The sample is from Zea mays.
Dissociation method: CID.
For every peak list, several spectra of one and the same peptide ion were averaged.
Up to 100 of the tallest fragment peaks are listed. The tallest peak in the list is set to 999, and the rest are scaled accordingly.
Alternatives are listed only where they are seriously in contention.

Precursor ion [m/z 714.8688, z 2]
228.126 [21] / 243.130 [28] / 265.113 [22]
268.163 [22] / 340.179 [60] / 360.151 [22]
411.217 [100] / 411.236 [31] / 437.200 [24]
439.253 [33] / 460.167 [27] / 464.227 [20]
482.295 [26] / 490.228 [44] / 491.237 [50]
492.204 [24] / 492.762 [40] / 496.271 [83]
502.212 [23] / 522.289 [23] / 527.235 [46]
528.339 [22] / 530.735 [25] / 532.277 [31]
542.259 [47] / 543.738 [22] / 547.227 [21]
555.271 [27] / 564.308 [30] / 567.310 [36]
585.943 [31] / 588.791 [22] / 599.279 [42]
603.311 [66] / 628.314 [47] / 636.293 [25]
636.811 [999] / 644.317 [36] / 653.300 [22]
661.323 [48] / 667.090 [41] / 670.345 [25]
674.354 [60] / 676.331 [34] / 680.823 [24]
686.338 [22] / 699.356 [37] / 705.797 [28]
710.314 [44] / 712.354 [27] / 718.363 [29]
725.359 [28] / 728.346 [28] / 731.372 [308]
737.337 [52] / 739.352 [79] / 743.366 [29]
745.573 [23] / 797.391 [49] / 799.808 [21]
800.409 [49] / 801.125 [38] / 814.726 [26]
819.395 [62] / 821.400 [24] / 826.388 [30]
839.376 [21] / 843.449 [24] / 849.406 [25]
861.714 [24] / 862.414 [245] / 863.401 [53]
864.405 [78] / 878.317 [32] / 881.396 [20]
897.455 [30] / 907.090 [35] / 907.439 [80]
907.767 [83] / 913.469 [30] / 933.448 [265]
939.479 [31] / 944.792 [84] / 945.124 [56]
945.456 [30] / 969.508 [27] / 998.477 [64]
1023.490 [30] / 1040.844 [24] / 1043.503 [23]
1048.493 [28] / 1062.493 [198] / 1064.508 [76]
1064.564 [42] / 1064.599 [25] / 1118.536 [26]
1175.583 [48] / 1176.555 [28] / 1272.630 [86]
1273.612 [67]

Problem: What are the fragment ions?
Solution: {"y3": 490.23, "y4": 603.31, "y5": 674.35, "y6": 731.37, "y7": 862.41, "y8": 933.45, "y9": 1062.49, "y10": 1175.58, "y11": 1272.63, "y11++": 636.81, "y12++": 686.34, "b5": 496.27, "b6": 567.31, "b9": 826.39, "b10": 939.48, "y11-NH3++": 628.31, "b8-H2O": 737.34, "int LE": 243.13, "int PLE": 340.18, "int PLEA": 411.22, "int VPLE": 439.25, "int PLEAM": 542.26, "int PLEAMG": 599.28}

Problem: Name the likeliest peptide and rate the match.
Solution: GVPLEAMGAIWER
Est. probability: 99%

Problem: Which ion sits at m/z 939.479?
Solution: It is b10 at m/z 939.479: the first 10 residues (GVPLEAMGAI), charge 1+.

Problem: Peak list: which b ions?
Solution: b5, b6, b9 and b10.

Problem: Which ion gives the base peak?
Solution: For m/z 636.811, the assignment is y11++: the last 11 residues (PLEAMGAIWER), charge 2+.